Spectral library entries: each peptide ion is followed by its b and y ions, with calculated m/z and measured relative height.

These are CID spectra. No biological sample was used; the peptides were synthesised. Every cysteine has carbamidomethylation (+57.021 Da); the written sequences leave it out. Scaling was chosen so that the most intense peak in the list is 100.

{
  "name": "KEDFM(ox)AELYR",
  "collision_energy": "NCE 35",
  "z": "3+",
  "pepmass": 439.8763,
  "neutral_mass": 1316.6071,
  "peaks": [[129.576, 6, "b2++"], [175.119, 8, "y1"], [187.090, 1, "b3++"], [226.137, 5, "y3++"], [258.145, 5, "b2"], [260.624, 1, "b4++"], [290.658, 4, "y4++"], [326.177, 26, "y5++"], [334.141, 94, "b5++"], [338.182, 52, "y2"], [369.660, 30, "b6++"], [373.172, 11, "b3"], [399.694, 12, "y6++"], [434.181, 9, "b7++"], [451.266, 100, "y3"], [473.229, 17, "y7++"], [490.723, 30, "b8++"], [520.240, 32, "b4"], [530.742, 3, "y8++"], [572.255, 4, "b9++"], [580.309, 40, "y4"], [595.263, 1, "y9++"], [651.346, 50, "y5"], [667.276, 44, "b5"], [738.313, 17, "b6"], [867.355, 10, "b7"], [945.450, 1, "y7"], [980.439, 1, "b8"]]
}

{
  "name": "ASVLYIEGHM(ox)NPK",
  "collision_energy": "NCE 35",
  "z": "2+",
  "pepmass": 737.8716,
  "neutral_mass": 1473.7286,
  "peaks": [[244.166, 11, "y2"], [258.145, 8, "b3"], [350.166, 1, "y6++"], [358.208, 13, "y3"], [371.229, 11, "b4"], [414.687, 3, "y7++"], [471.229, 9, "y8++"], [485.753, 1, "b9++"], [505.244, 24, "y4"], [534.292, 15, "b5"], [552.761, 33, "y9++"], [559.271, 3, "b10++"], [609.303, 39, "y10++"], [616.292, 2, "b11++"], [642.303, 28, "y5"], [647.376, 9, "b6"], [658.837, 27, "y11++"], [699.324, 86, "y6"], [702.353, 12, "y12++"], [776.419, 5, "b7"], [828.367, 99, "y7"], [833.440, 4, "b8"], [941.451, 100, "y8"], [970.499, 20, "b9"], [1104.514, 80, "y9"], [1117.535, 14, "b10"], [1217.598, 12, "y10"], [1231.578, 32, "b11"], [1316.667, 1, "y11"], [1328.630, 1, "b12"]]
}

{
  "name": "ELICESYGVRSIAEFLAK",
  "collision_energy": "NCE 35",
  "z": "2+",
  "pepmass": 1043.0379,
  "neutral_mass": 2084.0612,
  "peaks": [[331.234, 3, "y3"], [356.218, 1, "b3"], [478.302, 10, "y4"], [516.249, 2, "b4"], [517.803, 1, "y9++"], [567.338, 1, "y10++"], [604.292, 1, "b10++"], [607.345, 4, "y5"], [645.291, 1, "b5"], [647.808, 4, "b11++"], [677.380, 4, "y12++"], [678.382, 8, "y6"], [704.350, 4, "b12++"], [720.896, 7, "y13++"], [732.323, 3, "b6"], [785.417, 1, "y14++"], [791.466, 4, "y7"], [804.390, 8, "b14++"], [865.433, 13, "y15++"], [877.925, 5, "b15++"], [878.498, 11, "y8"], [895.387, 4, "b7"], [921.975, 15, "y16++"], [934.467, 5, "b16++"], [952.408, 3, "b8"], [969.985, 6, "b17++"], [978.517, 15, "y17++"], [1034.599, 100, "y9"], [1051.476, 2, "b9"], [1133.668, 3, "y10"], [1190.689, 11, "y11"], [1207.578, 7, "b10"], [1294.610, 5, "b11"], [1353.753, 5, "y12"], [1407.694, 12, "b12"], [1440.785, 11, "y13"], [1478.731, 11, "b13"], [1569.827, 5, "y14"], [1607.773, 22, "b14"], [1729.858, 4, "y15"], [1754.842, 10, "b15"], [1842.942, 1, "y16"], [1867.926, 13, "b16"], [1938.963, 9, "b17"]]
}

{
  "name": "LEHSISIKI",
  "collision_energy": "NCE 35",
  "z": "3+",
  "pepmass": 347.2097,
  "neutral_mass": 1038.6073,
  "peaks": [[132.102, 5, "y1"], [187.144, 1, "y3++"], [190.600, 1, "b3++"], [230.660, 9, "y4++"], [234.116, 4, "b4++"], [243.134, 3, "b2"], [260.197, 8, "y2"], [287.202, 3, "y5++"], [290.658, 12, "b5++"], [330.718, 3, "y6++"], [334.174, 3, "b6++"], [373.281, 8, "y3"], [380.193, 6, "b3"], [390.716, 3, "b7++"], [399.248, 7, "y7++"], [454.764, 32, "b8++"], [460.313, 67, "y4"], [463.769, 100, "y8++"], [467.225, 9, "b4"], [573.397, 2, "y5"], [580.309, 3, "b5"], [660.429, 2, "y6"], [667.341, 2, "b6"], [780.425, 1, "b7"]]
}

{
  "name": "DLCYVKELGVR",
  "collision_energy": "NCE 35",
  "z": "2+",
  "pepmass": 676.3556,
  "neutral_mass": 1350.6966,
  "peaks": [[229.118, 5, "b2"], [274.187, 3, "y2"], [287.171, 1, "y5++"], [331.209, 10, "y3"], [351.219, 1, "y6++"], [389.149, 29, "b3"], [390.191, 4, "b6++"], [400.753, 1, "y7++"], [444.293, 36, "y4"], [454.713, 1, "b7++"], [482.285, 8, "y8++"], [552.212, 14, "b4"], [562.300, 100, "y9++"], [573.336, 49, "y5"], [589.300, 1, "b10++"], [618.842, 88, "y10++"], [651.281, 11, "b5"], [701.430, 82, "y6"], [779.376, 1, "b6"], [800.499, 60, "y7"], [908.418, 15, "b7"], [963.562, 56, "y8"], [1021.502, 6, "b8"], [1078.524, 2, "b9"], [1123.593, 15, "y9"], [1177.592, 3, "b10"]]
}

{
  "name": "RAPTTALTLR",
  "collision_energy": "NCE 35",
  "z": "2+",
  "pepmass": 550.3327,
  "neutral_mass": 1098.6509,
  "peaks": [[175.119, 26, "y1"], [228.146, 13, "b2"], [264.150, 1, "b5++"], [287.190, 1, "y5++"], [288.203, 5, "y2"], [299.669, 2, "b6++"], [325.198, 1, "b3"], [356.211, 3, "b7++"], [389.251, 8, "y3"], [406.735, 10, "b8++"], [426.246, 3, "b4"], [436.764, 12, "y8++"], [463.277, 2, "b9++"], [472.282, 3, "y9++"], [502.335, 7, "y4"], [527.294, 9, "b5"], [573.372, 8, "y5"], [598.331, 23, "b6"], [674.420, 12, "y6"], [711.415, 44, "b7"], [775.467, 7, "y7"], [812.462, 39, "b8"], [872.520, 100, "y8"], [925.547, 58, "b9"], [943.557, 74, "y9"]]
}

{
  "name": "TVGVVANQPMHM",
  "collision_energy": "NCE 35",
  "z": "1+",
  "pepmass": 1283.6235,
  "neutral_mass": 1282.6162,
  "peaks": [[418.158, 2, "y3"], [456.282, 1, "b5"], [515.211, 42, "y4"], [641.362, 1, "b7"], [643.269, 3, "y5"], [757.312, 21, "y6"], [769.420, 20, "b8"], [828.349, 37, "y7"], [866.473, 2, "b9"], [927.418, 36, "y8"], [997.514, 8, "b10"], [1026.486, 3, "y9"], [1083.507, 50, "y10"], [1134.572, 100, "b11"], [1182.576, 2, "y11"]]
}

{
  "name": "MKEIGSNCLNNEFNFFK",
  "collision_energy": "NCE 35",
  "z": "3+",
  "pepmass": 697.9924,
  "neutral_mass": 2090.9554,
  "peaks": [[195.096, 1, "b3++"], [221.128, 1, "y3++"], [260.143, 8, "b2"], [278.150, 3, "y4++"], [280.149, 1, "b5++"], [294.181, 18, "y2"], [351.684, 2, "y5++"], [380.687, 5, "b7++"], [389.185, 23, "b3"], [416.205, 6, "y6++"], [441.250, 30, "y3"], [460.702, 16, "b8++"], [473.227, 13, "y7++"], [502.269, 49, "b4"], [517.244, 20, "b9++"], [530.248, 25, "y8++"], [555.293, 37, "y4"], [559.291, 20, "b5"], [574.265, 33, "b10++"], [586.790, 18, "y9++"], [631.287, 42, "b11++"], [646.323, 36, "b6"], [666.806, 53, "y10++"], [702.361, 38, "y5"], [723.827, 25, "y11++"], [760.366, 26, "b7"], [767.343, 16, "y12++"], [769.342, 22, "b13++"], [795.854, 83, "y13++"], [826.364, 23, "b14++"], [831.404, 59, "y6"], [852.396, 38, "y14++"], [899.898, 20, "b15++"], [916.917, 28, "y15++"], [920.396, 30, "b8"], [945.446, 75, "y7"], [973.432, 34, "b16++"], [980.965, 13, "y16++"], [1033.480, 30, "b9"], [1059.489, 100, "y8"], [1147.523, 10, "b10"], [1172.573, 13, "y9"], [1261.566, 2, "b11"], [1332.604, 1, "y10"]]
}

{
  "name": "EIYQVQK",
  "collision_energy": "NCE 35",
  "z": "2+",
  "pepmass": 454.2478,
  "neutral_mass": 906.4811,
  "peaks": [[147.113, 43, "y1"], [243.134, 14, "b2"], [251.653, 1, "y4++"], [275.171, 40, "y2"], [333.184, 100, "y5++"], [374.240, 90, "y3"], [389.727, 2, "y6++"], [406.197, 2, "b3"], [502.298, 56, "y4"], [534.256, 2, "b4"], [633.324, 3, "b5"], [665.362, 69, "y5"], [761.383, 6, "b6"], [778.446, 2, "y6"]]
}

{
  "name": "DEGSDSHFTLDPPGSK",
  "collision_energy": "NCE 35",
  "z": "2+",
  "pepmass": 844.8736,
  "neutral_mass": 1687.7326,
  "peaks": [[245.077, 1, "b2"], [291.166, 1, "y3"], [302.098, 1, "b3"], [388.219, 4, "y4"], [389.130, 2, "b4"], [407.719, 1, "y8++"], [438.162, 1, "b8++"], [481.253, 1, "y9++"], [485.272, 77, "y5"], [504.157, 1, "b5"], [545.228, 1, "b10++"], [591.189, 1, "b6"], [593.299, 1, "y11++"], [600.299, 3, "y6"], [602.741, 1, "b11++"], [650.812, 1, "y12++"], [651.268, 1, "b12++"], [694.328, 1, "y13++"], [713.383, 2, "y7"], [722.839, 5, "y14++"], [728.248, 3, "b7"], [728.305, 3, "b14++"], [771.821, 1, "b15++"], [787.360, 5, "y15++"], [814.430, 5, "y8"], [875.317, 4, "b8"], [961.499, 4, "y9"], [976.364, 2, "b9"], [1089.448, 6, "b10"], [1098.558, 1, "y10"], [1185.590, 2, "y11"], [1204.475, 100, "b11"], [1300.617, 1, "y12"], [1301.528, 1, "b12"], [1444.670, 1, "y14"], [1455.602, 1, "b14"], [1542.634, 1, "b15"]]
}

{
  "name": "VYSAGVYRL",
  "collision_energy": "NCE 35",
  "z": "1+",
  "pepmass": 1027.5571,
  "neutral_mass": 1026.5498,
  "peaks": [[288.203, 1, "y2"], [350.171, 1, "b3"], [451.266, 6, "y3"], [478.230, 16, "b5"], [550.335, 3, "y4"], [577.298, 15, "b6"], [607.356, 11, "y5"], [678.393, 10, "y6"], [740.361, 5, "b7"], [765.425, 19, "y7"], [896.462, 100, "b8"], [928.489, 7, "y8"]]
}

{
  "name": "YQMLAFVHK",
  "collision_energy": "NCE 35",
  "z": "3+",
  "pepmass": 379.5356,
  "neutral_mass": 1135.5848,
  "peaks": [[142.589, 1, "y2++"], [147.113, 18, "y1"], [192.124, 5, "y3++"], [265.658, 52, "y4++"], [284.172, 9, "y2"], [292.129, 38, "b2"], [301.176, 18, "y5++"], [357.719, 15, "y6++"], [383.240, 4, "y3"], [423.170, 96, "b3"], [423.239, 96, "y7++"], [487.268, 34, "y8++"], [495.747, 10, "b8++"], [530.309, 100, "y4"], [536.254, 22, "b4"], [601.346, 26, "y5"], [607.291, 17, "b5"], [714.430, 5, "y6"], [754.359, 3, "b6"], [845.470, 1, "y7"], [853.428, 1, "b7"]]
}

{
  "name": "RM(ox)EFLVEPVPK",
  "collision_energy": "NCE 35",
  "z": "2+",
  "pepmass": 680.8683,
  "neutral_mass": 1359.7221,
  "peaks": [[244.166, 43, "y2"], [285.168, 1, "y5++"], [304.144, 1, "b2"], [343.234, 1, "y3"], [347.173, 1, "b5++"], [391.245, 1, "y7++"], [396.707, 1, "b6++"], [433.186, 2, "b3"], [440.287, 26, "y4"], [461.229, 1, "b7++"], [509.755, 4, "b8++"], [559.289, 1, "b9++"], [569.329, 5, "y5"], [580.255, 1, "b4"], [668.398, 1, "y6"], [693.339, 4, "b5"], [781.482, 1, "y7"], [792.407, 12, "b6"], [921.450, 55, "b7"], [928.550, 4, "y8"], [1018.503, 1, "b8"], [1057.593, 1, "y9"], [1117.571, 100, "b9"], [1204.628, 3, "y10"], [1214.624, 1, "b10"]]
}